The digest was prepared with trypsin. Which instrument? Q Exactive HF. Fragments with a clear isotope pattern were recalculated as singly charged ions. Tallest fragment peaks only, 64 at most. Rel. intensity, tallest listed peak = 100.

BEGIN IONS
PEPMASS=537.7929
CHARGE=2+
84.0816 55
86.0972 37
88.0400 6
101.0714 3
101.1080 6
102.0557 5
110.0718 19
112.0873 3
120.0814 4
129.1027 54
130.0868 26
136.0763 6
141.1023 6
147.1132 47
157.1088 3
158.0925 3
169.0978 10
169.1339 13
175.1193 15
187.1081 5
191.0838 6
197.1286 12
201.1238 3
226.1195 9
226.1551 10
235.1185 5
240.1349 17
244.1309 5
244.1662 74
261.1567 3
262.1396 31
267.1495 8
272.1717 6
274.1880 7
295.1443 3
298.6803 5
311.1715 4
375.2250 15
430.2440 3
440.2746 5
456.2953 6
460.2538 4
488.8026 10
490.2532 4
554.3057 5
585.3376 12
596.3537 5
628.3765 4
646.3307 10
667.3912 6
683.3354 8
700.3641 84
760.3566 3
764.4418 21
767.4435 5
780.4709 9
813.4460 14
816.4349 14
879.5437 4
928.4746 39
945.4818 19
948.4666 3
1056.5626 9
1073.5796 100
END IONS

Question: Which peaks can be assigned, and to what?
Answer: 84.0816 [immonium K-NH3], 86.0972 [immonium L/I], 88.0400 [immonium D], 101.1080 [immonium K], 102.0557 [immonium E], 112.0873 [immonium R-NH3], 129.1027 [y1-H2O], 130.0868 [y1-NH3], 147.1132 [y1], 244.1309 [y2-H2O], 262.1396 [y2], 375.2250 [y3], 456.2953 [b4], 490.2532 [y4], 585.3376 [b5], 683.3354 [b6-NH3], 700.3641 [b6], 813.4460 [b7], 928.4746 [b8]

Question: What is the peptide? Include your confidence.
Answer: RVSLEDLDK
Estimated confidence: high

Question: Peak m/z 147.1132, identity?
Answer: The peak at m/z 147.1132 is y1: the last residue (K), charge 1+.

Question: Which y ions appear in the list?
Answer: y1, y2, y3 and y4.

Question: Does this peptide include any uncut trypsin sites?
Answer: Total missed: 1 (after R1).

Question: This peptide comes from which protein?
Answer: Translation initiation factor IF-2 (infB, A0ABY3YYQ4), residues 798 to 806.